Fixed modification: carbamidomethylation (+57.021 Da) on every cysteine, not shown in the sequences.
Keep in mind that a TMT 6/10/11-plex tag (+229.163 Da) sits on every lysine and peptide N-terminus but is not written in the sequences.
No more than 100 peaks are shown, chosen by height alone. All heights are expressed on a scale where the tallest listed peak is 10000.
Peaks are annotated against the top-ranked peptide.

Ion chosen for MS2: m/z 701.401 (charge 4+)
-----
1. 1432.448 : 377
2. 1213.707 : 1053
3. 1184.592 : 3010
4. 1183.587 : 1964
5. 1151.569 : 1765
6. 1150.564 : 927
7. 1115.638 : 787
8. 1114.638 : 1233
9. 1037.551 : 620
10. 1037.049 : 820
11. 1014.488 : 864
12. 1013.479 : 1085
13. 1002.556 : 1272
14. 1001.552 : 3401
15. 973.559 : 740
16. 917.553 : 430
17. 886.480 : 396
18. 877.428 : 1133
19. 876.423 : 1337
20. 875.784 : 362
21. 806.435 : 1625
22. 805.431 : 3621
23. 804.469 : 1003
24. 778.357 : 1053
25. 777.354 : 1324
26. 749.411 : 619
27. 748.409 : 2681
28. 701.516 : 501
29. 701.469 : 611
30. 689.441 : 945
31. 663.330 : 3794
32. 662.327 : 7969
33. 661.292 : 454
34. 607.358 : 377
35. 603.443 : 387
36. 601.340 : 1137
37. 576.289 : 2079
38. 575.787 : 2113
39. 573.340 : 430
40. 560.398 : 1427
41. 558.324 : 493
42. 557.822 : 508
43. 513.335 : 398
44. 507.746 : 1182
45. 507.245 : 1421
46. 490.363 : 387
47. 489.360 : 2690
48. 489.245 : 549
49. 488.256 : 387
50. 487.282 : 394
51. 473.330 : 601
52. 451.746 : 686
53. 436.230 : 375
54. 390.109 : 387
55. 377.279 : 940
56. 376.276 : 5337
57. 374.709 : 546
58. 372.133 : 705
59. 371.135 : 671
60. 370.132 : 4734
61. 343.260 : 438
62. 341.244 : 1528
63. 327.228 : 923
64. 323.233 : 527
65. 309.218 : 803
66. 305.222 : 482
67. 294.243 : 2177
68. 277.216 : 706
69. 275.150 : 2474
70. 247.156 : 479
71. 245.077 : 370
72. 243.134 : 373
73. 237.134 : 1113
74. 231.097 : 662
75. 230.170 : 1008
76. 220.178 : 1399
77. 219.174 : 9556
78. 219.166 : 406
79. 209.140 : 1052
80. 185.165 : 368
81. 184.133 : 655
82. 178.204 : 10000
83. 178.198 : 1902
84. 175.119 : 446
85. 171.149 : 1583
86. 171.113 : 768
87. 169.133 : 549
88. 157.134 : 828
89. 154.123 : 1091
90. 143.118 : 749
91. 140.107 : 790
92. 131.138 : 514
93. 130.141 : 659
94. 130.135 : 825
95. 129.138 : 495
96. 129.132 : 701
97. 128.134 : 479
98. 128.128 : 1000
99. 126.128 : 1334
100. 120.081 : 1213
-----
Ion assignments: [(376.28, "y1 +K"), (489.36, "y2 +I"), (560.40, "y3 +A"), (689.44, "y4 +E"), (804.47, "y5 +D"), (917.55, "y6 +L"), (488.26, "b2 +EE"), (601.34, "b3 +I"), (748.41, "b4 +F"), (805.43, "b5 +G"), (1001.55, "b7 +PV"), (1114.64, "b8 +L"), (1213.71, "b9 +V"), (573.34, "a3"), (973.56, "a7"), (120.08, "immonium F"), (230.17, "intact tag"), (126.13, "reporter ion"), (128.13, "reporter ion"), (128.13, "reporter ion"), (129.13, "reporter ion"), (129.14, "reporter ion"), (130.14, "reporter ion"), (130.14, "reporter ion"), (131.14, "reporter ion"), (377.28, "y1 isotope"), (490.36, "y2 isotope"), (749.41, "b4 isotope"), (806.44, "b5 isotope"), (1002.56, "b7 isotope"), (1115.64, "b8 isotope")]
Best hit: EEIFGPVLVVLETETLDEAIK, probability 0.99
Theoretical neutral mass: 2801.5720 Da
Bonds covered: 13 of 20
From protein: Methylmalonate-semialdehyde/malonate-semialdehyde dehydrogenase [acylating], mitochondrial (Aldh6a1, Q9EQ20)
Protein positions: 416-436
Order taken from the database: E1-E2, P6-V7, V10-T15

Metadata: Derived from Mus musculus. Sample details: run type: fraction series; material: liver; genotype: Hlcs floxed; time: 24 h fasted; tmt mix: eGFP-injected control and iCre-injected Hlcs liver knockout; fraction: 6. The proteins were cleaved with trypsin. Data were collected with HCD fragmentation on Orbitrap Fusion Lumos.